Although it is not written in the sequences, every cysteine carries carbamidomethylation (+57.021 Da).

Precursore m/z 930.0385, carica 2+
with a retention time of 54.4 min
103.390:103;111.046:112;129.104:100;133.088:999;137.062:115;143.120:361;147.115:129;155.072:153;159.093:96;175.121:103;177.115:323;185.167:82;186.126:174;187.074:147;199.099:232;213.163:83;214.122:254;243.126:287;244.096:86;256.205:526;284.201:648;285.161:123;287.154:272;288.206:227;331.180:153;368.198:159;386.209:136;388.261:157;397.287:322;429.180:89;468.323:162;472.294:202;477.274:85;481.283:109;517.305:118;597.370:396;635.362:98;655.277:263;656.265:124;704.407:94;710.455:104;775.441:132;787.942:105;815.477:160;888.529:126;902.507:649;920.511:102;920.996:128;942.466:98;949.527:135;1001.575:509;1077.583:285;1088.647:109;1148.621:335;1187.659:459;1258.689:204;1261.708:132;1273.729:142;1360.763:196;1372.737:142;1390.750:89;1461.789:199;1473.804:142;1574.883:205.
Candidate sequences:
  NVATLSGQTVLANLTTQK 0.90
Mods: none | Calculated mass: 1858.0160 Da | Explained intensity: 17% | Backbone bonds with an ion: 11 of 17 | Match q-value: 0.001 | From protein: 3D domain-containing protein (RAK27_01170, A0AAW9JP64) | Position in protein: 40-57 | Organism: Carnobacterium maltaromaticum | Observed mass: 1858.062 Da | Order not fixed by the main ion series: N1-V2, G7-Q8, T9-V10, N13-L14, T15-Q17
Labelled peaks: 129.104: y_1-H2O, 147.115: y_1, 186.126: a_2, 214.122: b_2, 285.161: b_3, 368.198: b_4-H2O, 386.209: b_4, 477.274: y_4, 481.283: b_5-H2O, 704.407: y_6, 775.441: y_7, 888.529: y_8, 1088.647: y_10, 1273.729: y_12, 1360.763: y_13, 1574.883: y_15

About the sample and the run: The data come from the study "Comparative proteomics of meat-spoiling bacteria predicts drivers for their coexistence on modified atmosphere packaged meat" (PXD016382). Sample details: material: bacterial cells; medium: meat simulation medium; time: exponential growth phase. The proteins had been digested by trypsin. MS instrument: Q Exactive HF-X | fragmentation: HCD.